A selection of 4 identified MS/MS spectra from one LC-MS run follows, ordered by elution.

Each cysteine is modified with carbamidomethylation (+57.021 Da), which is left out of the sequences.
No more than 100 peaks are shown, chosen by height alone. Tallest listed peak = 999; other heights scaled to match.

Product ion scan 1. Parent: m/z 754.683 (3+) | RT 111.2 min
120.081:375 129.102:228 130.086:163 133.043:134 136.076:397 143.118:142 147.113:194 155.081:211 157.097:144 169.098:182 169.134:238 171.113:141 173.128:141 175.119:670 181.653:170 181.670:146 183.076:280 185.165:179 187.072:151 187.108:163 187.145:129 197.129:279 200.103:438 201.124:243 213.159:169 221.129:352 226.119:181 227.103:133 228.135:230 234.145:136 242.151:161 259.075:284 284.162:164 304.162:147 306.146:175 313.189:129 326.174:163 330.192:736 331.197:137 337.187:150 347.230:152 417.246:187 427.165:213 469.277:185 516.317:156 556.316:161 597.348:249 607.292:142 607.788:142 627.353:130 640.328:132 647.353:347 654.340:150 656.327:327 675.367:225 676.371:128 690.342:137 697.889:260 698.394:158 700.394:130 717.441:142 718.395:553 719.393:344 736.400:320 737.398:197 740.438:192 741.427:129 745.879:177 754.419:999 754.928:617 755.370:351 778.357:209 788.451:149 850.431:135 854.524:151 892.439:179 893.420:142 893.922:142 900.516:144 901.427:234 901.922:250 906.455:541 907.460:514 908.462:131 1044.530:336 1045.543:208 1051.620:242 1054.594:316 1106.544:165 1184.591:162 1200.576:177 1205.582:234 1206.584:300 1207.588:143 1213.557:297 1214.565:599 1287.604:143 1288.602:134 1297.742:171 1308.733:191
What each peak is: 120.08 [imm(F)]; 133.04 [imm(C(cam))]; 175.12 [y1]; 221.13 [a2]; 304.16 [y2]; 306.15 [b3]; 417.25 [y3]; 516.32 [y4]; 647.35 [y5]; 700.39 [y6-H2O]; 718.40 [y6]; 719.39 [y6 iso1]; 778.36 [b7-H2O]; 906.46 [y8]; 907.46 [y8 iso1]; 908.46 [y8 iso2]; 1205.58 [y12]; 1206.58 [y12 iso1]; 1207.59 [y12 iso2]; 1287.60 [y13-NH3]; 1288.60 [y13-NH3 iso1]
ID: TFGLETM(ox)CVGGGQGMAMVIER as its M+2 isotope
Conf.: high
Protein match: Probable beta-ketoacyl CoA thiolase FadA3 (fadA3, O53422); Precursor neutral mass: 2261.027 Da (M+2 peak); Stretches of unproven order: T1-G3, L4-V9, G10-Q13, G14-M15

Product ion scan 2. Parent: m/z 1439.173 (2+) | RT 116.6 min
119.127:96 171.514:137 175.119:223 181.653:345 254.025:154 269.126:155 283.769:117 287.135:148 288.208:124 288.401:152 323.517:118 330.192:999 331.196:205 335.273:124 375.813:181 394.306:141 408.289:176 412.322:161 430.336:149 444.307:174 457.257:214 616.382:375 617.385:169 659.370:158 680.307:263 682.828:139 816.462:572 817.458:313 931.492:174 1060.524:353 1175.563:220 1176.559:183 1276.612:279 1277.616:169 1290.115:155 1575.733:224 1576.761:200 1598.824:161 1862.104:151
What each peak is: 175.12 [y1]; 269.13 [b3-H2O]; 287.14 [b3]; 288.21 [y2]; 616.38 [y6]; 617.39 [y6 iso1]; 680.31 [b6-H2O]; 816.46 [y8]; 931.49 [y9]; 1060.52 [y10]; 1175.56 [y11]; 1176.56 [y11 iso1]; 1276.61 [y12]; 1277.62 [y12 iso1]; 1575.73 [y15]
ID: ASQYTFM(ox)VENIGELTDEDAEGSALLR as its M+2 isotope
Conf.: fairly high
Protein match: ESX-1 secretion-associated protein EspH (espH, O69732); Precursor neutral mass: 2876.331 Da (M+2 peak); Stretches of unproven order: A1-Q3, Y4-I11, G12-L14, A19-E20, G21-L24

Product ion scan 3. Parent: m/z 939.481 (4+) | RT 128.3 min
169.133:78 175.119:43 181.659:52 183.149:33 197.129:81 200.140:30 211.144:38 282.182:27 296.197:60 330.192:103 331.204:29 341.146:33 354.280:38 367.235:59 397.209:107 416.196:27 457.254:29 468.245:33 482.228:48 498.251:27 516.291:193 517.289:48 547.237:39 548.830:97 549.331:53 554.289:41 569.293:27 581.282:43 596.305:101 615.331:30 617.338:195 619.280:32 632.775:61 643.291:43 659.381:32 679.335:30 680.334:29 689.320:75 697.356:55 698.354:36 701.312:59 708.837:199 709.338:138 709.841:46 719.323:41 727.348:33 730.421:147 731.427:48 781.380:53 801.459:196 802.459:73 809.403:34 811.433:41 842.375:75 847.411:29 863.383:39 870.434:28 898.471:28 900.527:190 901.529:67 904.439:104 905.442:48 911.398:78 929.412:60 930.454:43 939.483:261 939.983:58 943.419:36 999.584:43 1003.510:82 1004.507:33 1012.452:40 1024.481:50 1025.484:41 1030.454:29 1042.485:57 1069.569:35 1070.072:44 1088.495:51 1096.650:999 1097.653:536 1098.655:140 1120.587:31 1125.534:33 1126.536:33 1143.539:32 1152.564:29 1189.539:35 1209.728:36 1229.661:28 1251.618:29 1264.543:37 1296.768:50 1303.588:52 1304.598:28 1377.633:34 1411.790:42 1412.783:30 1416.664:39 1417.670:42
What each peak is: 169.13 [internal PV-CO]; 175.12 [y1]; 183.15 [internal PL-CO]; 197.13 [internal PV]; 211.14 [internal PL]; 282.18 [internal PLA]; 296.20 [internal PVV]; 331.20 [y3]; 367.24 [internal PVVA]; 397.21 [internal PLAD]; 416.20 [b4]; 468.25 [internal PLADA]; 516.29 [y5]; 547.24 [b5]; 548.83 [y11^2]; 549.33 [y11^2 iso1]; 596.31 [internal PLADAQ]; 617.34 [y6]; 701.31 [b7-H2O]; 719.32 [b7]; 730.42 [y7]; 731.43 [y7 iso1]; 801.46 [y8]; 802.46 [y8 iso1]; 863.38 [b9]; 900.53 [y9]; 901.53 [y9 iso1]; 999.58 [y10]; 1069.57 [y21^2]; 1070.07 [y21^2 iso1]; 1088.50 [b12]; 1096.65 [y11]; 1097.65 [y11 iso1]; 1098.66 [y11 iso2]; 1189.54 [b13]; 1209.73 [y12]; 1296.77 [y13]; 1303.59 [b14]; 1304.60 [b14 iso1]; 1411.79 [y14]; 1412.78 [y14 iso1]; 1416.66 [b15]; 1417.67 [b15 iso1]
ID: VGVCMATSGPGATNLVTPLADAQMDSIPVVAITGQVGR as its M+1 isotope
Conf.: high
Protein match: Acetolactate synthase large subunit IlvB1 (ilvB1, P9WG41); Precursor neutral mass: 3753.895 Da (M+1 peak); Stretches of unproven order: V1-C4, A6-T7, S8-G9, P10-A12, V16-T17, P18-M24, G34-Q35, V36-G37

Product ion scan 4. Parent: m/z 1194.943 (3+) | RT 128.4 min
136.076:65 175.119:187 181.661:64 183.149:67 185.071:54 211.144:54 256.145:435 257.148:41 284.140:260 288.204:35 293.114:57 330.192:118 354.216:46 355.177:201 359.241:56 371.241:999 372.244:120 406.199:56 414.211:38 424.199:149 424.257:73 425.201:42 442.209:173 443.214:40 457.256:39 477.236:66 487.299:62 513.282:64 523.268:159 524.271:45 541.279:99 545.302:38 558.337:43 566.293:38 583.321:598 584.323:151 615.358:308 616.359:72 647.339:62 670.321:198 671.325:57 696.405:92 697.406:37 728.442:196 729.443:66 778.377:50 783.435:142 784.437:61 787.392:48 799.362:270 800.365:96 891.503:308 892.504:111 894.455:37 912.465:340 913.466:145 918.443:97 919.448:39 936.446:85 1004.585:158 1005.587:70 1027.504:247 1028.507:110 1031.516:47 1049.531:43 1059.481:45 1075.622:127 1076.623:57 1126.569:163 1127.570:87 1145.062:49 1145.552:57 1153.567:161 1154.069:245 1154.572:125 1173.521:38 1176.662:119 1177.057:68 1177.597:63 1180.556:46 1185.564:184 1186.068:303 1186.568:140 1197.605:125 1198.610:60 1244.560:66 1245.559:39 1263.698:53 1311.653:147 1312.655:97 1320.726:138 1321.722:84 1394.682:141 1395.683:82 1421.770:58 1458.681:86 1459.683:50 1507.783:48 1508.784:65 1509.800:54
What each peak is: 136.08 [imm(Y)]; 175.12 [y1]; 288.20 [y2]; 359.24 [y3]; 406.20 [internal LYE]; 424.26 [internal PIVN]; 477.24 [b4]; 487.30 [y4]; 558.34 [y5]; 615.36 [y6]; 616.36 [y6 iso1]; 647.34 [b6]; 728.44 [y7]; 729.44 [y7 iso1]; 778.38 [b7]; 891.50 [y8]; 892.50 [y8 iso1]; 918.44 [b9-H2O]; 919.45 [b9-H2O iso1]; 936.45 [b9]; 1004.59 [y9]; 1005.59 [y9 iso1]; 1031.52 [b10-H2O]; 1049.53 [b10]; 1075.62 [y10]; 1076.62 [y10 iso1]; 1153.57 [y22-NH3^2]; 1154.07 [y22-NH3^2 iso1]; 1154.57 [y22-NH3^2 iso2]; 1176.66 [y11]; 1263.70 [y12]; 1320.73 [y13]; 1321.72 [y13 iso1]; 1421.77 [y14]; 1508.78 [y15]; 1509.80 [y15 iso1]
ID: ALYELGMTGIPIVNVNNNCSTGSTALYLGAQAIR as its M+1 isotope
Conf.: fairly high
Protein match: propanoyl-CoA C-acyltransferase (ltp1, O33332); Precursor neutral mass: 3581.807 Da (M+1 peak); Stretches of unproven order: A1-E4, L5-G6, T8-G9, P11-C19

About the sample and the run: Taxonomy: Mycobacterium tuberculosis H37Rv. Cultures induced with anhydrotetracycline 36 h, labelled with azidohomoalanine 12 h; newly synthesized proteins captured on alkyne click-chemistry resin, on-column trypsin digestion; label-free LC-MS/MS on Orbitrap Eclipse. Protease used: trypsin. Source instrument: Orbitrap Eclipse.